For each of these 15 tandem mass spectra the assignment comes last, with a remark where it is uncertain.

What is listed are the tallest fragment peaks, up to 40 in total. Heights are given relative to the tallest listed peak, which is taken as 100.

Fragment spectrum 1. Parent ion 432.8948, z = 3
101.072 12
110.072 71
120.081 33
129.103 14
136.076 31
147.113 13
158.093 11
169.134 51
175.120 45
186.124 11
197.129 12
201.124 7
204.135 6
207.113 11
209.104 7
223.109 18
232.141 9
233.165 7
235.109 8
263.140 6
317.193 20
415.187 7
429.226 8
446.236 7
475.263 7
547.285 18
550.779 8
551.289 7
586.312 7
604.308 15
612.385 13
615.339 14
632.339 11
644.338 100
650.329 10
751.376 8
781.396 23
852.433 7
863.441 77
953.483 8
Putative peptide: no confident match

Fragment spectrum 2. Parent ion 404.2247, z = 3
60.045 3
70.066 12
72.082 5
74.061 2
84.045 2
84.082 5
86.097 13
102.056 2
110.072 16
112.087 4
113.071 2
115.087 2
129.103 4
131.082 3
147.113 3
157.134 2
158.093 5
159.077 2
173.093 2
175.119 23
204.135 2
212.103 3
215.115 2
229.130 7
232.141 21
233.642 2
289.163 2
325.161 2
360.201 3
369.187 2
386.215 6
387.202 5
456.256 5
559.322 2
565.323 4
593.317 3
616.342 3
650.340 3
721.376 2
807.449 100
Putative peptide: unknown

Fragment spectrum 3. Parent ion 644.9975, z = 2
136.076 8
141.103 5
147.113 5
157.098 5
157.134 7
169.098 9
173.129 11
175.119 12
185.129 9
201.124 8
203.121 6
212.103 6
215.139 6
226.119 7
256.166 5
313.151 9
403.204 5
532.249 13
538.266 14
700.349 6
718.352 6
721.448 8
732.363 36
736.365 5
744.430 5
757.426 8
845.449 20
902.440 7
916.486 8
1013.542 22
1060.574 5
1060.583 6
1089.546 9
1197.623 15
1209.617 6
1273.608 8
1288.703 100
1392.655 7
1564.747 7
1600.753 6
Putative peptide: unknown

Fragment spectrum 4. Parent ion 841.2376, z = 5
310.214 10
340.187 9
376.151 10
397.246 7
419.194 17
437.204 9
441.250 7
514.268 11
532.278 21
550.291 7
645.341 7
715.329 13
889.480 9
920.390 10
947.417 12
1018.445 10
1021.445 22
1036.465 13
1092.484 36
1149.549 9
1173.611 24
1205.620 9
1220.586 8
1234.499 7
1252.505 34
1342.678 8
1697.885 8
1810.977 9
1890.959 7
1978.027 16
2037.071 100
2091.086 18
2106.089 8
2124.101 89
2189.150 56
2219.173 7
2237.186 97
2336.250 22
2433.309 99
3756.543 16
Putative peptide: ATYTLPELPYDYSALAPVISPEIIELHHDKHHAAYVK
P(correct): 0.90
PTMs: none
Peak labels:
internal-PVI 310.214
internal-LPE 340.187
internal-PYD 376.151
internal-PVIS 397.246
b4-H2O 419.194
b4 437.204
b5-H2O 532.278
b5 550.291
internal-PELPYD 715.329
y10 1205.620
y11 1342.678
y14 1697.885
y15 1810.977
y17 2037.071
y18-H2O 2106.089
y18 2124.101
y19-H2O 2219.173
y19 2237.186
y20 2336.250
y21 2433.309

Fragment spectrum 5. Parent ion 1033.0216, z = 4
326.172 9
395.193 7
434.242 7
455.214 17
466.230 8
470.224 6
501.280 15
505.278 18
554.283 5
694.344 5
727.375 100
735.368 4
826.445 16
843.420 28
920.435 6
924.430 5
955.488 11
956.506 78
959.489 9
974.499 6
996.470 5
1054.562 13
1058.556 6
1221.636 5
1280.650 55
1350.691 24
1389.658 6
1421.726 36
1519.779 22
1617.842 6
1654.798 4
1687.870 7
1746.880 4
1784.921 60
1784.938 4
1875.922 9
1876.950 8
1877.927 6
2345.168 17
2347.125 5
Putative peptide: RTIEEVDLPPAEAPVEEPATEAPPAPAAPEVEVPEPTAGR
P(correct): 0.90
PTMs: none
Peak labels:
internal-DLP 326.172
internal-PPAE 395.193
internal-PPAPA 434.242
internal-PVEE 455.214
internal-PPAEA 466.230
internal-PATEA 470.224
y5 501.280
internal-PPAPAA 505.278
internal-PEVEV 554.283
y7 727.375
y8 826.445
b7 843.420
y9 955.488
b8 956.506
y10 1054.562
b11 1221.636
y12 1280.650
b12 1350.691
b13 1421.726
y15 1519.779
b15 1617.842
y17 1687.870
b16 1746.880
y18 1784.921
b17 1875.922
b22 2345.168

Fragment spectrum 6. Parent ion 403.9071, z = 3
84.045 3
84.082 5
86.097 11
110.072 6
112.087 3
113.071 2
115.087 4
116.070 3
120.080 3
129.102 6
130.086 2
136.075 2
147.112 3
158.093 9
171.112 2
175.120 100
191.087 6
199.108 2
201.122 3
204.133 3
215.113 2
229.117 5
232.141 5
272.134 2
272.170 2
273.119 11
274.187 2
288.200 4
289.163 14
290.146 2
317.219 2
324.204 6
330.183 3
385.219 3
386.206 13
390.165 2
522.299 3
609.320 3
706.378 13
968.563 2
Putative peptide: no peptide assigned

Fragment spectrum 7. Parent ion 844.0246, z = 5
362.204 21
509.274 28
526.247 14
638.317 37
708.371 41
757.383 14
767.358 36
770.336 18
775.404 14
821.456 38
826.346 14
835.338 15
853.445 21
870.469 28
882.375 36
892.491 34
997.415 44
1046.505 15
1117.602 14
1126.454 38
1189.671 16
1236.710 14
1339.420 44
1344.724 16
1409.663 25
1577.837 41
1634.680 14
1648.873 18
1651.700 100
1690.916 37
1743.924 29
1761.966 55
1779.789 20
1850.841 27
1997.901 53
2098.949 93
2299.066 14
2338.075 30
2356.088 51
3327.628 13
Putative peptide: LVNQSTNLPLRPEDIAVGSLTFAKPEGLEEDDEEFNTK
P(correct): 0.99
PTMs: none
Peak labels:
y3 362.204
y4 509.274
y5 638.317
internal-PLRPED 708.371
b7 757.383
y6 767.358
y14²⁺ 826.346
b8-NH3 853.445
b8 870.469
y8 997.415
y9 1126.454
b11 1236.710
b14 1577.837
y14-NH3 1634.680
y14 1651.700
b15 1690.916
b16 1761.966
y15 1779.789
y16 1850.841
y17 1997.901
y18 2098.949
y20 2299.066
y21-H2O 2338.075
y21 2356.088

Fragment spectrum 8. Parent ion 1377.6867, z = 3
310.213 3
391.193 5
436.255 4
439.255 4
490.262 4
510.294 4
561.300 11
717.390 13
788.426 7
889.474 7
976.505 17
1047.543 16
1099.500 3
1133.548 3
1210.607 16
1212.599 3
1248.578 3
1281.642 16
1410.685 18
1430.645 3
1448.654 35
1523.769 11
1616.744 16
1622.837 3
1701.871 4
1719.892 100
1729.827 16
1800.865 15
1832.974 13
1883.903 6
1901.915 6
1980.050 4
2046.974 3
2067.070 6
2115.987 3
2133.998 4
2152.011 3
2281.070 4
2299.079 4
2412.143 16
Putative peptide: TDSTIIYTHTDEAPALATYSFLPVIEAYASTAGVAVESR
P(correct): 0.99
PTMs: none
Peak labels:
internal-LPV 310.213
y3 391.193
internal-PVIE 439.255
y4 490.262
internal-PVIEA 510.294
y5 561.300
y7 717.390
y8 788.426
y9 889.474
y10 976.505
y11 1047.543
b10 1133.548
y12 1210.607
b11 1248.578
y13 1281.642
y14 1410.685
b13-H2O 1430.645
b13 1448.654
y15 1523.769
b15 1616.744
y16 1622.837
y17-H2O 1701.871
y17 1719.892
b16 1729.827
b17 1800.865
y18 1832.974
b18-H2O 1883.903
b18 1901.915
y19 1980.050
b19-H2O 2046.974
y20 2067.070
b20-H2O 2133.998
b20 2152.011
b21-H2O 2281.070
b21 2299.079
b22 2412.143

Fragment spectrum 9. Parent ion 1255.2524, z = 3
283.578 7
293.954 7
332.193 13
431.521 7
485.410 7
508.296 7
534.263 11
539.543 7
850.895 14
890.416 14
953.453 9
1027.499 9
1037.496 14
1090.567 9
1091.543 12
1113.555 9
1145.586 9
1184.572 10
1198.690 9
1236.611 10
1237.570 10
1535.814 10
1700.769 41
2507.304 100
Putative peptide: unknown

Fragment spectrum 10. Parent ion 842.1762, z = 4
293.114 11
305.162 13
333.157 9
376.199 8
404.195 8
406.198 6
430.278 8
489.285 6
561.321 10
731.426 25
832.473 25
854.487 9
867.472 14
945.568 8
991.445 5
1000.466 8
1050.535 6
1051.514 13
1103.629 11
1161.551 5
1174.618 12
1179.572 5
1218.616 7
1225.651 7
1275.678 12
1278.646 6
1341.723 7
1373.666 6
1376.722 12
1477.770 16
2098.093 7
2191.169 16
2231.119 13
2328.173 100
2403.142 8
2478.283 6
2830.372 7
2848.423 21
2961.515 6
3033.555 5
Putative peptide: AGGFALGGEQSGHVIALDHATTGDGTLTGLMLAAR
P(correct): 0.90
PTMs: none
Peak labels:
a4 305.162
b4 333.157
a5 376.199
b5 404.195
y4 430.278
y5 561.321
y7 731.426
y8 832.473
y11 1103.629
y13 1275.678
y14 1376.722
y15 1477.770
y21 2098.093
b26-H2O 2403.142
y25 2478.283
y31 3033.555

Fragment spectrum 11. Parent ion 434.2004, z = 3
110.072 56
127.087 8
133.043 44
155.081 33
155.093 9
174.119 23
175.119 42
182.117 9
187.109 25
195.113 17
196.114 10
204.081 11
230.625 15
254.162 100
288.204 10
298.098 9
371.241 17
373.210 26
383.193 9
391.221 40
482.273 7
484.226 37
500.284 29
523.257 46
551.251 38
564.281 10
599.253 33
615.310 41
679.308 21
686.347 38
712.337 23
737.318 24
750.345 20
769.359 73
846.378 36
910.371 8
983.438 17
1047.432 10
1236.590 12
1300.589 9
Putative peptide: RPHC[Carbamidomethyl]ADEM[Oxidation]IR
P(correct): 0.99
PTMs: carbamidomethylation on C4 and oxidation on M8
Peak labels:
Imm-H 110.072
Imm-C(cam) 133.043
y1 175.119
b3-H2O²⁺ 187.109
b3²⁺ 196.114
b2 254.162
y2 288.204
internal-HC[Carbamidomethyl] 298.098
y3-CH4SO 371.241
b3-H2O 373.210
b3 391.221
y4-CH4SO 500.284
a4 523.257
b4 551.251
y4 564.281
y5-CH4SO 615.310
y5 679.308
y6-CH4SO 686.347
b6 737.318
y6 750.345
y7-CH4SO 846.378
y7 910.371
y8-CH4SO 983.438
y8 1047.432
precursor 1300.589

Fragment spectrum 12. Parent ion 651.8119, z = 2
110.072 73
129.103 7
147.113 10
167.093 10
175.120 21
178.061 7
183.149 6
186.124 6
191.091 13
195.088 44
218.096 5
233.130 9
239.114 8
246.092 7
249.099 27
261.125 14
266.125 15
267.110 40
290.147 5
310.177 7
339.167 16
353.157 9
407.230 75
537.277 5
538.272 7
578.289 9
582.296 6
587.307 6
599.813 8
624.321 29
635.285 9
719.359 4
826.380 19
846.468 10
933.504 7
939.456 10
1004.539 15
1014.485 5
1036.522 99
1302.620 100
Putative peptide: [Acetyl]-SHPLSDSPQHR
P(correct): 0.99
PTMs: acetylation on the N-terminus
Peak labels:
Imm-H 110.072
y1 175.120
a2 239.114
b2-H2O 249.099
internal-QH 266.125
b2 267.110
y10-H2O²⁺ 578.289
y5 624.321
y7 826.380
y8 939.456
y9 1036.522
precursor 1302.620

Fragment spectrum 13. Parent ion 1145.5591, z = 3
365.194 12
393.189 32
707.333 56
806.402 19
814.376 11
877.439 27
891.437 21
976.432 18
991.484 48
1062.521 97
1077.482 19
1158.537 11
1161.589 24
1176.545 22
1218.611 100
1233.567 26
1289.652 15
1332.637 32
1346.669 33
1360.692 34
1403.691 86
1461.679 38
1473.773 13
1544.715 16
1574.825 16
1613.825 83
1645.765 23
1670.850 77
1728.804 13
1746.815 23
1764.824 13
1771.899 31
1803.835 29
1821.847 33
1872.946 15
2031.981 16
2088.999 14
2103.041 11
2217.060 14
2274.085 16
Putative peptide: TPGHPEYGHTVGVETTTGPLGQGVANAVGMAMAAR
P(correct): 0.99
PTMs: none
Peak labels:
a4 365.194
b4 393.189
y7 707.333
y8 806.402
y9 877.439
b9 976.432
y10 991.484
y11 1062.521
b10 1077.482
b11-H2O 1158.537
y12 1161.589
b11 1176.545
y13 1218.611
b12 1233.567
y27-H2O²⁺ 1289.652
b13 1332.637
y14 1346.669
y15 1403.691
b14 1461.679
b15-H2O 1544.715
y17 1613.825
b16-H2O 1645.765
y18 1670.850
b17-H2O 1746.815
b17 1764.824
y19 1771.899
b18-H2O 1803.835
b18 1821.847
y20 1872.946
b20 2031.981
b21 2088.999
y22 2103.041
b22 2217.060
b23 2274.085

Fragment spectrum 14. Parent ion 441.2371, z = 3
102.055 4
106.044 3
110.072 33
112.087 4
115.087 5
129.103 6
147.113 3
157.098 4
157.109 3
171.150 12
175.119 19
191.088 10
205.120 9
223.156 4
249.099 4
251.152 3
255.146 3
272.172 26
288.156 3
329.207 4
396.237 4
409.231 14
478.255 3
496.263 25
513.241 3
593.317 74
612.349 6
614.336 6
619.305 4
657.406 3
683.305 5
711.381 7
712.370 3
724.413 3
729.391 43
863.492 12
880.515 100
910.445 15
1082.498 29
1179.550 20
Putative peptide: RKLESDPSHPR
P(correct): 0.98
PTMs: none
Peak labels:
Imm-E 102.055
Imm-H 110.072
Imm-R-NH3 112.087
y1-H2O 157.109
y1 175.119
y3²⁺ 205.120
y2-NH3 255.146
y2 272.172
y5-H2O²⁺ 288.156
y3 409.231
y4-H2O 478.255
y4 496.263
y5 593.317
b6-H2O 711.381
b6-NH3 712.370
b6 729.391

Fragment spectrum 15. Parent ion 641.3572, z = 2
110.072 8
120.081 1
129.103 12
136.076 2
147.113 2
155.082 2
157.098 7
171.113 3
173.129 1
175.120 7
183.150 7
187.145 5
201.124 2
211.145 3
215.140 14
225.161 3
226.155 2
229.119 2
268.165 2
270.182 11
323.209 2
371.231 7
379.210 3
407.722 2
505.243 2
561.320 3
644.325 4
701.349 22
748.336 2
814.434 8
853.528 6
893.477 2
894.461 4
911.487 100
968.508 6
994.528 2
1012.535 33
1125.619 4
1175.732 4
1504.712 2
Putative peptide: GVITPIGHQGFR
P(correct): 0.99
PTMs: none
Peak labels:
Imm-H 110.072
Imm-F 120.081
a2 129.103
b2 157.098
internal-IG 171.113
y1 175.120
internal-PI-CO 183.150
internal-IT-CO 187.145
internal-PI 211.145
internal-IT 215.140
internal-PIG 268.165
b3 270.182
b4 371.231
y3 379.210
y7²⁺ 407.722
y5 644.325
y6 701.349
y7 814.434
y8-NH3 894.461
y8 911.487
y9-H2O 994.528
y9 1012.535
y10 1125.619

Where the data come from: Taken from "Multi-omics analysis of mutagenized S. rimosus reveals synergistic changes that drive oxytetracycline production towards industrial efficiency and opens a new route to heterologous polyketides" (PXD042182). Taxonomy: Streptomyces rimosus subsp. rimosus. Cleaved with trypsin. The data come from Q Exactive HF. These are deconvoluted peaks, so an ion of higher charge, the precursor included, can appear at its 1+ m/z.